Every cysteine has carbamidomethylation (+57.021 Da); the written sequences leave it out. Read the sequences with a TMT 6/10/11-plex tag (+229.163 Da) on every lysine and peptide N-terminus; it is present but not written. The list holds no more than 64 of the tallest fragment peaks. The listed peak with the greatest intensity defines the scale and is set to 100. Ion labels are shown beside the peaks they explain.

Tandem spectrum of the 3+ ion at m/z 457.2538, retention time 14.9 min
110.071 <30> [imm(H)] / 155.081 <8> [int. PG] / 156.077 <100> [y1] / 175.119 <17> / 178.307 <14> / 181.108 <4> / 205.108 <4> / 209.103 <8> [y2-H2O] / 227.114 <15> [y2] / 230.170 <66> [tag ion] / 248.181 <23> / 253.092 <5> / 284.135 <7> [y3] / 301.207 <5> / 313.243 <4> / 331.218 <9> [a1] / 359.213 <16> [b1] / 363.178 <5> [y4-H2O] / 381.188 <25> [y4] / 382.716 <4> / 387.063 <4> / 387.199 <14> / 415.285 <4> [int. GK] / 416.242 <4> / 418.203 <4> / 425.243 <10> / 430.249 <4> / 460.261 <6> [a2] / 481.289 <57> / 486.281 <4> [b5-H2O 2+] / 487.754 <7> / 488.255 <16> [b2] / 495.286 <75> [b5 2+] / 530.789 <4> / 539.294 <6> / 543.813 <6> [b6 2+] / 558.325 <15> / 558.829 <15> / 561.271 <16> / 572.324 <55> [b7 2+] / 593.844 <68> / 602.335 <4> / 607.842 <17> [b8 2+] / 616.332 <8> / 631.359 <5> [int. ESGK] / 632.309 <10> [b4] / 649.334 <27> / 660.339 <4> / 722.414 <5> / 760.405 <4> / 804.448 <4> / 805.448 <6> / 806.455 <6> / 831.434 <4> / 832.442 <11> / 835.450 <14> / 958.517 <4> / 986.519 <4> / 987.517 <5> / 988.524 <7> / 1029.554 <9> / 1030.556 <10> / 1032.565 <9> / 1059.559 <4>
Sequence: EESGKPGAH - near certain, 99%
Modified residues: only the fixed ones
Elemental formula: C53[13C]8H98N14[15N]2O19
Calculated mass: 1368.7403 Da
Error: -0.5 ppm
Cleavages seen: 7 of 8
Organism: Mus musculus
Termini: one end was not made by the enzyme
Order not shown by the fragments: S3-G4

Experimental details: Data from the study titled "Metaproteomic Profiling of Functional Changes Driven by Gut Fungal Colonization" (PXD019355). The sample comes from Mus musculus. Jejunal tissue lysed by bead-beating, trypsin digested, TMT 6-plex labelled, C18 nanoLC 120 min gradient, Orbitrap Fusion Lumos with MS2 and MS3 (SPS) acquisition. Proteins were digested with trypsin. Setup: Orbitrap Fusion Lumos, HCD.